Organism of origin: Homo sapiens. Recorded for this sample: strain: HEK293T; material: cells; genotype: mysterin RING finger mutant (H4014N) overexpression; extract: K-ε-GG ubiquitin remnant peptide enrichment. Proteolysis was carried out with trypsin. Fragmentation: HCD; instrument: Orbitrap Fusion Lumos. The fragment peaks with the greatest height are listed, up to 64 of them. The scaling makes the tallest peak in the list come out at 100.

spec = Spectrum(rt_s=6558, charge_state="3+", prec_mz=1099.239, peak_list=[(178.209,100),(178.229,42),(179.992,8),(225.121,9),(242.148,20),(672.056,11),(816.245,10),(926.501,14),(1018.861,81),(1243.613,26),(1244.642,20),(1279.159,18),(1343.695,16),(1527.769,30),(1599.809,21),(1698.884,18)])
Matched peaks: y7 at 926.501, y13 at 1599.809, y14 +V at 1698.884, y22++ at 1279.159, y27++ at 1527.769, b2 +IQ at 242.148, b2-NH3 at 225.121
ID: IQPGSQQADFLDALIVSMDVIQHETIGK(gg)K
ID confidence: 60%
Also possible: something else [40%]
Precursor neutral mass: 3294.695 Da